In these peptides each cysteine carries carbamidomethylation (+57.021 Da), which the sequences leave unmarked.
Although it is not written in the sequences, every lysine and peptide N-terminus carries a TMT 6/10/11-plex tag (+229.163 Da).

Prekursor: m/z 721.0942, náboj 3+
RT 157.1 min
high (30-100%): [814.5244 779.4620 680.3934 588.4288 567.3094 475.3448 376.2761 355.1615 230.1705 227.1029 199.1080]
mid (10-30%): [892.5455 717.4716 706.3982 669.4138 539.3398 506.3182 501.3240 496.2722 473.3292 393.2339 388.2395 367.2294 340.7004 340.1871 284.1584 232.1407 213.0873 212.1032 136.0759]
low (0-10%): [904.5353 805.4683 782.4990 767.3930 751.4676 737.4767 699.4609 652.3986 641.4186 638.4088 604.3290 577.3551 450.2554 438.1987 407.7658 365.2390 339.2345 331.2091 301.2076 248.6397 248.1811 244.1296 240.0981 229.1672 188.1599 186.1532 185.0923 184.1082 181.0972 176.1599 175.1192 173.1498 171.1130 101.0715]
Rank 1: HEALVLPEQTPELVK
Certainty: 99%
Mods: only the fixed ones; Calculated mass: 2160.2560 Da; Mass error: +2.2 ppm; Stretches of unproven order: P7-T10
Assigned peaks: 376.2761 is y1, 230.1705 is tag ion, 227.1029 is PE internal, 680.3934 is b4, 199.1080 is TP internal, 475.3448 is y2, 567.3094 is b3, 779.4620 is b5, 588.4288 is y3, 814.5244 is y5, 355.1615 is PEQ internal, 496.2722 is b2, 284.1584 is b3 2+, 367.2294 is b1, 892.5455 is b6, 340.1871 is LPE internal, 340.7004 is b4 2+, 717.4716 is y4, 652.3986 is a4, 248.6397 is b2 2+, 751.4676 is a5, 171.1130 is TP-CO internal, 181.0972 is TP-H2O internal, 407.7658 is y5 2+, 339.2345 is a1, 101.0715 is immonium Q, 699.4609 is y4-H2O
Looks chimeric with: ASLPALPTGQQQYM(ox)VVGR (3+), giving 175.1192 is y1, 232.1407 is y2, 331.2091 is y3, 388.2395 is b2, 501.3240 is b3, 669.4138 is b5, 782.4990 is b6

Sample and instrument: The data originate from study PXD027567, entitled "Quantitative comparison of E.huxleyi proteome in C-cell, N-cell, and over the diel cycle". The specimen is from Emiliania huxleyi. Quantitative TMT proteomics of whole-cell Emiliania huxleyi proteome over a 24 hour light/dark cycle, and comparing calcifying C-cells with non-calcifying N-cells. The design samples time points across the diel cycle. Digest: trypsin. Measured on Q Exactive HF (HCD).